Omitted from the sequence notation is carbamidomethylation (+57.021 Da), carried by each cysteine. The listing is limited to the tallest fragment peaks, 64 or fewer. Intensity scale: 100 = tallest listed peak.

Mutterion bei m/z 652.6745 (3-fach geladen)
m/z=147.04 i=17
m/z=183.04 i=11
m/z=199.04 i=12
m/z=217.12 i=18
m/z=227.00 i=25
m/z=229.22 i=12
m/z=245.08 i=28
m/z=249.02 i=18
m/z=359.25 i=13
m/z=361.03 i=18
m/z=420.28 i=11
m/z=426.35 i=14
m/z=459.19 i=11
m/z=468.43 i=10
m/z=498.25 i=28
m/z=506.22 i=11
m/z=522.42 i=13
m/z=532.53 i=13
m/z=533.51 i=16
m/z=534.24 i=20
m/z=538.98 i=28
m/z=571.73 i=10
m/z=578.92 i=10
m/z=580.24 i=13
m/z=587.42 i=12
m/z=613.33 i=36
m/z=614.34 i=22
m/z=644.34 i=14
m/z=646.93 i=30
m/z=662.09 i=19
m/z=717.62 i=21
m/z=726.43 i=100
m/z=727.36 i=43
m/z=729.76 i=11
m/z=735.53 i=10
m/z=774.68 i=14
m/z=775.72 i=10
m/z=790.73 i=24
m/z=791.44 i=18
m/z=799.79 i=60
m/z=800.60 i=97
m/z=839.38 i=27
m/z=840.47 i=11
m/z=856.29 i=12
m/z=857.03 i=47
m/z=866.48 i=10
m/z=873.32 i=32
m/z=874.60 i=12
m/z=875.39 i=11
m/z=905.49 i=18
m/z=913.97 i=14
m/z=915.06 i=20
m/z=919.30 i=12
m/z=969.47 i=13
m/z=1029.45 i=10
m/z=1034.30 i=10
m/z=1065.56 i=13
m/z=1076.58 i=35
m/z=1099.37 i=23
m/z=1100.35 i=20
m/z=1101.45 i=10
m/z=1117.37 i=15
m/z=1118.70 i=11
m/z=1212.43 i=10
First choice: EDLFERTPEILDHTIK (secure)
PTMs: none; Molecular formula: C87H138N22O29; Theoretical neutral mass: 1955.0000 Da; Precursor error: +0.8 ppm; Bond coverage: 10 of 15; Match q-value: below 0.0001; Protein's organism: Filifactor alocis; Stretches of unproven order: F4-E5, R6-T7, P8-E9, H13-I15
Peak annotations: 726.43 = y6, 799.79 = y13²⁺, 727.36 = y6+i, 613.33 = y5, 873.32 = b7-H2O, 646.93 = precursor-H2O³⁺, 498.25 = y4, 245.08 = b2, 839.38 = y7, 227.00 = b2-H2O, 662.09 = y11²⁺, 217.12 = a2, 147.04 = y1, 533.51 = y9²⁺, 1117.37 = b9, 913.97 = y15²⁺, 1065.56 = y9, 840.47 = y7+i, 420.28 = y7²⁺, 729.76 = b12²⁺

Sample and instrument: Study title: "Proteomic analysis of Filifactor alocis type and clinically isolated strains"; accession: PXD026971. The origin of the sample is Filifactor alocis. Sample conditions: material: cells; medium: fastidious anaerobe agar; time: 3 days; extract: tryptic digest (PreOmics iST). The digest was prepared with trypsin. MS/MS on Orbitrap Fusion, fragmentation by HCD. MS2 resolution: low (0.5 m/z tolerance).